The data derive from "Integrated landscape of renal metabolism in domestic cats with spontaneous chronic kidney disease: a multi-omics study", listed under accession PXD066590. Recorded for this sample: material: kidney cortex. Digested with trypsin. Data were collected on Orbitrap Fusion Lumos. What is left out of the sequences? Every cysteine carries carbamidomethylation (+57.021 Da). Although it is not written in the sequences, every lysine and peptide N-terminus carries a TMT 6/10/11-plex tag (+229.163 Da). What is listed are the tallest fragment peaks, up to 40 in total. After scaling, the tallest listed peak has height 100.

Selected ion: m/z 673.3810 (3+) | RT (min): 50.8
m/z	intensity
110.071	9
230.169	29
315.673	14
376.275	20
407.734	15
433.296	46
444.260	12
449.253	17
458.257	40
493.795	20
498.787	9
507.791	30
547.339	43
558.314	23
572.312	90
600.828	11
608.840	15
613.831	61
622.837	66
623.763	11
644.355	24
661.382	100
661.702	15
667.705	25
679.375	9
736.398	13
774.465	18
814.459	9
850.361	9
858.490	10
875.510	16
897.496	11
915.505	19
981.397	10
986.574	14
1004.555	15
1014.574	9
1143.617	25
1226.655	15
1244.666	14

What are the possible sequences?
RDEIATVETINNGK (0.99)

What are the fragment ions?
* 230.169 = cleaved tag
* 315.673 = b3(2+)
* 376.275 = y1
* 407.734 = b5(2+)
* 433.296 = y2
* 449.253 = b6-18(2+)
* 458.257 = b6(2+)
* 498.787 = b7-18(2+)
* 507.791 = b7(2+)
* 547.339 = y3
* 572.312 = b8(2+)
* 613.831 = b9-18(2+)
* 622.837 = b9(2+)
* 644.355 = y4-17
* 661.382 = y4
* 667.705 = parent-17(3+)
* 679.375 = b10(2+)
* 736.398 = b11(2+)
* 774.465 = y5
* 814.459 = b5
* 858.490 = y6-17
* 875.510 = y6
* 897.496 = b6-18
* 915.505 = b6
* 986.574 = a7
* 1004.555 = y7
* 1014.574 = b7
* 1143.617 = b8
* 1226.655 = b9-18
* 1244.666 = b9

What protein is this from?
Aldehyde dehydrogenase domain-containing protein (ALDH9A1, A0ABI7W1L9), residues 112 to 125.

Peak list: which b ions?
b3, b5, b6, b7, b8, b9, b10 and b11.